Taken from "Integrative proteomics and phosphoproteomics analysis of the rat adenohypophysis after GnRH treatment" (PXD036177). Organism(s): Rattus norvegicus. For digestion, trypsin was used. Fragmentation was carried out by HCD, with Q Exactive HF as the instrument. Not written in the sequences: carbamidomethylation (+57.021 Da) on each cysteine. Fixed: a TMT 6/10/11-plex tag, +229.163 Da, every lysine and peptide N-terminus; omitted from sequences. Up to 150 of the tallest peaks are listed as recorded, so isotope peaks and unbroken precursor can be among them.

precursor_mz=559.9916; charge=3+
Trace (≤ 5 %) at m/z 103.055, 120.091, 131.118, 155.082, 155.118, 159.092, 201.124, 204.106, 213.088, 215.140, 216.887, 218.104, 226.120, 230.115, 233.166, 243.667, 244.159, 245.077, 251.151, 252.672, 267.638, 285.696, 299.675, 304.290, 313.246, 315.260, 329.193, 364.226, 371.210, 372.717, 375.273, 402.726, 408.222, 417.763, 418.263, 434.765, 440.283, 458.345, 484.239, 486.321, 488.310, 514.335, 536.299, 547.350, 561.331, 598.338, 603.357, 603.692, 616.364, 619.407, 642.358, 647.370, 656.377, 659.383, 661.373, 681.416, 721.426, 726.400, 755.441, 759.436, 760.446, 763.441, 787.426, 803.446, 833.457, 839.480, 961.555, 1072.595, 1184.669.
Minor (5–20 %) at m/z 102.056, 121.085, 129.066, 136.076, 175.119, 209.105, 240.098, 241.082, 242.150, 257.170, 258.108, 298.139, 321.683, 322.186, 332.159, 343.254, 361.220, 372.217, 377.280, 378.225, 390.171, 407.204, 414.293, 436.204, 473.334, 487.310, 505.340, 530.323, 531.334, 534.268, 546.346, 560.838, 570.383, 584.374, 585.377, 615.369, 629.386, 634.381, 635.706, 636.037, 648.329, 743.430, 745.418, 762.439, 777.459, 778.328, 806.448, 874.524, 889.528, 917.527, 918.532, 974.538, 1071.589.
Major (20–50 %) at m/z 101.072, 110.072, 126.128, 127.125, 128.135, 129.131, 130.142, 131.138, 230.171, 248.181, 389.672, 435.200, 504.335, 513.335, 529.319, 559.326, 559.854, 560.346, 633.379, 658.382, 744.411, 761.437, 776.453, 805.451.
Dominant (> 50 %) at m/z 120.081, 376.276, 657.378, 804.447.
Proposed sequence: LADQFLQEQK
Chance of being right: 99%
Chemical formula: C70[13C]8H126N16[15N]2O22 | Theoretical neutral mass: 1676.9503 Da | Precursor mass error: +1.6 ppm | Matched intensity: 63% | Cleavages seen: 9 of 9 | Stretches of unproven order: none
Labelled peaks: 101.072 = immonium Q, 102.056 = immonium E, 120.081 = immonium F, 121.085 = immonium F isotope, 126.128 = reporter, 127.125 = reporter, 128.135 = reporter, 129.131 = reporter, 130.142 = reporter, 131.138 = reporter, 230.115 = internal QE-CO, 230.171 = intact tag, 240.098 = internal QE-H2O, 242.150 = internal LQ, 244.159 = y2-NH3 2+, 252.672 = y2 2+, 258.108 = internal QE, 315.260 = a1, 343.254 = b1, 372.217 = y4-H2O 2+, 372.717 = y4-H2O 2+ isotope, 376.276 = y1, 377.280 = y1 isotope, 414.293 = b2, 486.321 = y2-H2O, 487.310 = y2-NH3, 488.310 = y2-NH3 isotope, 504.335 = y2, 505.340 = y2 isotope, 529.319 = b3, 530.323 = b3 isotope, 615.369 = y3-H2O, 629.386 = a4, 633.379 = y3, 634.381 = y3 isotope, 657.378 = b4, 658.382 = b4 isotope, 659.383 = b4 2nd isotope, 743.430 = y4-H2O, 744.411 = y4-NH3, 745.418 = y4-NH3 isotope, 761.437 = y4, 762.439 = y4 isotope, 763.441 = y4 2nd isotope, 776.453 = a5, 777.459 = a5 isotope, 787.426 = b5-NH3, 804.447 = b5, 805.451 = b5 isotope, 806.448 = b5 2nd isotope, 839.480 = precursor 2+, 874.524 = y5, 917.527 = b6, 918.532 = b6 isotope